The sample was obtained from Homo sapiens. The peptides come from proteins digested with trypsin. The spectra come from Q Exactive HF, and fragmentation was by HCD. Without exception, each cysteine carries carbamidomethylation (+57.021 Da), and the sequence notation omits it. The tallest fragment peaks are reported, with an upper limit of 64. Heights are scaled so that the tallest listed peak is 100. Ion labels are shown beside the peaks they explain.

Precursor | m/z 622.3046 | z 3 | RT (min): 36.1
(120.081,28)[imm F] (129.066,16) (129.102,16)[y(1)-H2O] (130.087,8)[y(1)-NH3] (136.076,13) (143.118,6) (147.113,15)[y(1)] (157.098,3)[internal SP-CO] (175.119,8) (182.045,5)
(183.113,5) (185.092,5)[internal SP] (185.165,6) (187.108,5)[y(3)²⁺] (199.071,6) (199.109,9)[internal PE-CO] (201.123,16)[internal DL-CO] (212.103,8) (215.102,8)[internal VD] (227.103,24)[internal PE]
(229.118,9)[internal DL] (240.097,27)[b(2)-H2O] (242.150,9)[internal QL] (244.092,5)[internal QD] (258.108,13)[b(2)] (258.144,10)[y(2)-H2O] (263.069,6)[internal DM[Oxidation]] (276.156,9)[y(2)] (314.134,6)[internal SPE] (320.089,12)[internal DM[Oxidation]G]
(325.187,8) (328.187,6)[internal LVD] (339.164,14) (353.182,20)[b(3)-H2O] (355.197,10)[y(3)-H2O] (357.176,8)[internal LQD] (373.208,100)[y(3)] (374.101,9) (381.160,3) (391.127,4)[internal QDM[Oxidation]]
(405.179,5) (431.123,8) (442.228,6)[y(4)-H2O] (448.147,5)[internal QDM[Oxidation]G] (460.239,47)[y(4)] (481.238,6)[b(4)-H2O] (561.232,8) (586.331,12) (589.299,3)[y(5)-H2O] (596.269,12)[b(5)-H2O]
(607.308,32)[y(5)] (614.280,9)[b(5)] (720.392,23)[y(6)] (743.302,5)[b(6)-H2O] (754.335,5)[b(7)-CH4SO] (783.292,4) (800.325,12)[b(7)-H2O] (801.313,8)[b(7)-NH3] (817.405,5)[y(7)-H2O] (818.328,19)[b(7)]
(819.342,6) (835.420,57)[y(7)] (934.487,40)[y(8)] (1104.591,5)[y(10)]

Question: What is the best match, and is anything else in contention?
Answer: EQLQDM[Oxidation]GLVDLFSPEK (almost certain)

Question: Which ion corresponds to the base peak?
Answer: Peak at m/z 373.208, assigned y(3): the last 3 residues (PEK), charge 1+.

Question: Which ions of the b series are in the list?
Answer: b2, b5 and b7.